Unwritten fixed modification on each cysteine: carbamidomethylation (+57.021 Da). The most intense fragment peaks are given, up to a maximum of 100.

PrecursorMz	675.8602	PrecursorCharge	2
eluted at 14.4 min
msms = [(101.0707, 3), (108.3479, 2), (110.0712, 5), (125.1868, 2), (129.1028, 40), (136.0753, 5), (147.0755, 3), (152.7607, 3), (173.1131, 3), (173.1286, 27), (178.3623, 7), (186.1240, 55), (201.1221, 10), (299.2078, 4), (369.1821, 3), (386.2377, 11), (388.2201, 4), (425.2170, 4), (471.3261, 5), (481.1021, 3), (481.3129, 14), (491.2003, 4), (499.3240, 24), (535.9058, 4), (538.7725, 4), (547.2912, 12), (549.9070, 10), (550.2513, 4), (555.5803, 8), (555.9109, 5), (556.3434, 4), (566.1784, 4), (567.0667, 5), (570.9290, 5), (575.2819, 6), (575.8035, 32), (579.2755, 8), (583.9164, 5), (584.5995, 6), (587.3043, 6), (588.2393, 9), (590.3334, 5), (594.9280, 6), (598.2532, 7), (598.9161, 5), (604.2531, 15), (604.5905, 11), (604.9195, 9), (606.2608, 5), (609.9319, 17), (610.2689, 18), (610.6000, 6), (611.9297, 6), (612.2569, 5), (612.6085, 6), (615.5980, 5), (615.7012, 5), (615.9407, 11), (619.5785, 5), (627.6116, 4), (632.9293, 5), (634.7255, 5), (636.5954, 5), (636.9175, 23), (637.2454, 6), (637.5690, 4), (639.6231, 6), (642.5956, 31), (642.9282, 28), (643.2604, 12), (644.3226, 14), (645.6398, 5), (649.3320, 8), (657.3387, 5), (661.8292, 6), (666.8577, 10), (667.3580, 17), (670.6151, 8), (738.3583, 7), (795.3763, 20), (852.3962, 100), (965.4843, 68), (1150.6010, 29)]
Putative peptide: SIGKIGGAQNRSY
Confidence: 99%
Competing matches: n/a
Mods: none
Formula: C57H95N19O19
Bonds covered: 7 of 12
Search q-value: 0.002
From protein: Macrophage migration inhibitory factor (MIF, P14174)
Species: Homo sapiens
Specificity: one end was not made by the enzyme
Peak labels:
mz,ion
425.2170,y3
738.3583,y6
795.3763,y7
852.3962,y8
965.4843,y9
547.2912,y10²⁺
1150.6010,y11
575.8035,y11²⁺
201.1221,b2
386.2377,b4
499.3240,b5
556.3434,b6
538.7725,y10-NH3²⁺
481.3129,b5-H2O
173.1286,a2
471.3261,a5
666.8577,p-H2O²⁺
667.3580,p-NH3²⁺
186.1240,int GK
299.2078,int IGK
101.0707,immonium Q
136.0753,immonium Y

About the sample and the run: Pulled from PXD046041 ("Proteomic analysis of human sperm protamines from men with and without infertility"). The sample was sourced from Homo sapiens. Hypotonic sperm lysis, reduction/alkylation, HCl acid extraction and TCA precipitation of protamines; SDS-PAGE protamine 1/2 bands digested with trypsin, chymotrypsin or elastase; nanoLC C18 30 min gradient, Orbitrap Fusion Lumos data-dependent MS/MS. The enzyme used for digestion was chymotrypsin. Acquisition was done on Orbitrap Fusion Lumos.